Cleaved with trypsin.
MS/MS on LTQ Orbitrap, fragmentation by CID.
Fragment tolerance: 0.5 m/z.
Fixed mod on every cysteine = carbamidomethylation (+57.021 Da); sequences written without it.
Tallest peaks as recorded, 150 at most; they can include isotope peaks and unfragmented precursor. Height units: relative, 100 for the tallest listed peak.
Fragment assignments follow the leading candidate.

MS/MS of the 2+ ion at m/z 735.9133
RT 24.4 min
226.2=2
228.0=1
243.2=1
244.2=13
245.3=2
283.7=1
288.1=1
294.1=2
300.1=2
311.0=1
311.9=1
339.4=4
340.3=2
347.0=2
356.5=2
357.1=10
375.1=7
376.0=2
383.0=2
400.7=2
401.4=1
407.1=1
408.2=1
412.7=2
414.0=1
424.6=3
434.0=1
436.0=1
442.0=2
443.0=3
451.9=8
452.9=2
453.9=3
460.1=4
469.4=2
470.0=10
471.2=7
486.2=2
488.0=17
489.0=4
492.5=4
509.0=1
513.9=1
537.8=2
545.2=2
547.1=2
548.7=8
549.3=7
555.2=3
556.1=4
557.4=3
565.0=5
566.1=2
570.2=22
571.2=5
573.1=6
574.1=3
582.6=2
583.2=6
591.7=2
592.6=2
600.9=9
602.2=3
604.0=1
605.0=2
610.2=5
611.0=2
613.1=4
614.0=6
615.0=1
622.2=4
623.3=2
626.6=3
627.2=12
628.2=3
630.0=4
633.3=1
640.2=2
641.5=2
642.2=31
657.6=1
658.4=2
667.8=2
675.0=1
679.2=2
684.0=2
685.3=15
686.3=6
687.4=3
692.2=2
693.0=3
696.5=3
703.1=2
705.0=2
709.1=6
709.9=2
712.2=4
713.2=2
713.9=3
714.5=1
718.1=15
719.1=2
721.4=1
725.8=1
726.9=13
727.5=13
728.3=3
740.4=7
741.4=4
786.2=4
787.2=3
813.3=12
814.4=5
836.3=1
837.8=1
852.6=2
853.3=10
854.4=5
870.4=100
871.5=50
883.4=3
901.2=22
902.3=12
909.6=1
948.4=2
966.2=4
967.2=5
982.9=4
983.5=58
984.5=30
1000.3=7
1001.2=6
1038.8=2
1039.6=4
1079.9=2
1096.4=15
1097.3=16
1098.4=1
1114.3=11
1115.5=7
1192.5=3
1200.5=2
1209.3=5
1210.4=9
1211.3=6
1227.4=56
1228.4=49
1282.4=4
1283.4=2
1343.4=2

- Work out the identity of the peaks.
  y(2) +PK = 244.2; y(3) +L = 357.1; y(5) +VN = 570.2; y(6) +D = 685.3; y(7) +K = 813.3; y(8) +G = 870.4; y(9) +I = 983.5; y(12)++ +GEI = 642.2; b(4) = 375.1; b(5) +I = 488.0; b(6) +I = 600.9; b(8) +GK = 786.2; b(9) +D = 901.2; b(10) +V = 1000.3; b(11) +N = 1114.3; b(12) +L = 1227.4; y(8)-NH3 = 853.3; b(5)-H2O = 470.0; b(6)-H2O = 583.2; b(7)-H2O = 640.2; b(9)-H2O = 883.4; b(11)-NH3 = 1097.3; b(12)-NH3 = 1210.4; a(4) = 347.0; a(5) = 460.1; a(6) = 573.1; y(10) or b(11)-H2O = 1096.4; precursor-H2O++ = 726.9; b(4) M+1 = 376.0; b(5) M+1 = 489.0; y(5) M+1 = 571.2; y(6) M+1 = 686.3; y(7) M+1 = 814.4; y(8)-NH3 M+1 = 854.4; y(8) M+1 = 871.5; b(9) M+1 = 902.3; y(9) M+1 = 984.5; b(10) M+1 = 1001.2; b(11)-NH3 M+1 = 1098.4; b(11) M+1 = 1115.5; b(12)-NH3 M+1 = 1211.3; b(12) M+1 = 1228.4

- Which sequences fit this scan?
  * STGEIIGKDVNLPK 99%

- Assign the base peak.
  m/z: 870.4 | Ion: y(8) | Description: the last 8 residues (GKDVNLPK), charge 1+

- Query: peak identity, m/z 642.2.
  m/z 642.2 is y(12)++: the last 12 residues (GEIIGKDVNLPK), charge 2+.